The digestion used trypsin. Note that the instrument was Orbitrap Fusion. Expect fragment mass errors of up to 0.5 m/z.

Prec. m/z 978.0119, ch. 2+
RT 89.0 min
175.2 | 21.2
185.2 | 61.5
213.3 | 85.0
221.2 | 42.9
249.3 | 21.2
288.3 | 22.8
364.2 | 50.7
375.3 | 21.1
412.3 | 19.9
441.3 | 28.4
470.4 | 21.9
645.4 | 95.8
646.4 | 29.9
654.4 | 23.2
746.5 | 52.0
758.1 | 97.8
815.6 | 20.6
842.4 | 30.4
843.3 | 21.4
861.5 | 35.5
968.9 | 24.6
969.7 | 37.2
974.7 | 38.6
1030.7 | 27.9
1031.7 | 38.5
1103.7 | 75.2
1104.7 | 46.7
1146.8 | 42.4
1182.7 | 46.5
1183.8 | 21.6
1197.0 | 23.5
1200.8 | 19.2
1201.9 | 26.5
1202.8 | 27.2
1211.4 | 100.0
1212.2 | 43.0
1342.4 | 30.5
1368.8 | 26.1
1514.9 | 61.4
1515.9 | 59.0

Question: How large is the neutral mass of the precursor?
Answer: That works out to 1954.009 Da: (m/z − 1.00728) × 2.

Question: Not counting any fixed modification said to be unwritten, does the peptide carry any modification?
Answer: Nope.

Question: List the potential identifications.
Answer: IVLDPSNIELDTPPEFR
Conf.: almost certain

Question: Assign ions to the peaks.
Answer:
758.1	y13++
645.4	y5
213.3	b2
1103.7	y9
185.2	a2
1514.9	y13
1515.9	y13 iso1
746.5	y6
1104.7	y9 iso1
974.7	y8
861.5	y7
646.4	y5 iso1
441.3	b4
968.9	p-H2O++
175.2	y1
815.6	y14++

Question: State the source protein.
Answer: SUPPRESSOR OF GAMMA RESPONSE 1 (SOG1, Q6NQK2), residues 412 to 428; it is shared, with other genes numbering 2.